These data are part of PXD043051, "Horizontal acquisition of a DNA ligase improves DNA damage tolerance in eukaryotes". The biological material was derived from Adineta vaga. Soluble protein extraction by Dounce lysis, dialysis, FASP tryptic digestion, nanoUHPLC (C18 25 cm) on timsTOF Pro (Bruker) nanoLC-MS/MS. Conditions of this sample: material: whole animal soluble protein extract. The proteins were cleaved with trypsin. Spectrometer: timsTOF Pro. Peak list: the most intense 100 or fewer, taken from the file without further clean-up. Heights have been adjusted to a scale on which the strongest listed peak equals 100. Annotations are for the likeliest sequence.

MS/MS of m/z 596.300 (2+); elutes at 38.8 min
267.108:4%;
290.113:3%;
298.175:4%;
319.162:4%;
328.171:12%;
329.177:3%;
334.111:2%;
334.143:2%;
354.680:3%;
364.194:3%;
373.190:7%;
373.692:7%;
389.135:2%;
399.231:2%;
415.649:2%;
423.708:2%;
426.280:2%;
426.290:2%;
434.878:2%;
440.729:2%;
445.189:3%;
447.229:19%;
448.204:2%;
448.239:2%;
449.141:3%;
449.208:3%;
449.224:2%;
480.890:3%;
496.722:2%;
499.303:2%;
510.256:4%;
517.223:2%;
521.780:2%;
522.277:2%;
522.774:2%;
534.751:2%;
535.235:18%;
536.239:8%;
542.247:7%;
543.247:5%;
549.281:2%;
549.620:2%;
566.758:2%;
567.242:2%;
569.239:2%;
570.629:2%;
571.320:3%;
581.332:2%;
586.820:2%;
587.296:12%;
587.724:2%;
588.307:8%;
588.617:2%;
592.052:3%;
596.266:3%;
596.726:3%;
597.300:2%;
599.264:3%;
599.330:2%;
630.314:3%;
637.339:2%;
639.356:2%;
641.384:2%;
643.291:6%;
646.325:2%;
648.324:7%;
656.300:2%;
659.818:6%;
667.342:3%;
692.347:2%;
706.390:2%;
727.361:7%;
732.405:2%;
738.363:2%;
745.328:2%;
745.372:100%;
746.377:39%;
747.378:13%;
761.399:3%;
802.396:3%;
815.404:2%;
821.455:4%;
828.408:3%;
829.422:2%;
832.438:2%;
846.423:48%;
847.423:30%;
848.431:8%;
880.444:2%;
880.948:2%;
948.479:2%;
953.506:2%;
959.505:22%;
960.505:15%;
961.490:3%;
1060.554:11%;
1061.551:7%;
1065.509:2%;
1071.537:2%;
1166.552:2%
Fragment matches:
319.162: y3+ +DGK
448.204: y4+ +E
535.235: y5+ +S
648.324: y6+ +L
745.372: y7+ +P
373.190: y7++
846.423: y8+ +T
423.708: y8++
959.505: y9+ +I
1060.554: y10+ +T
447.229: b4+
517.223: y5-H2O+
630.314: y6-H2O+
727.361: y7-H2O+
828.408: y8-H2O+
521.780: y10-H2O++
328.171: b3-H2O+
639.356: b6-H2O+
587.296: p-H2O++
298.175: PLS internal
542.247: PLSED internal
599.264: PLSEDG internal
329.177: b3-H2O+ M+1
522.277: y10-H2O++ M+1
522.774: y10-H2O++ M+2
536.239: y5+ M+1
746.377: y7+ M+1
747.378: y7+ M+2
847.423: y8+ M+1
848.431: y8+ M+2
960.505: y9+ M+1
1061.551: y10+ M+1
Top hit: MTITPLSEDGK
Probability: 0.99
Matched intensity: 70%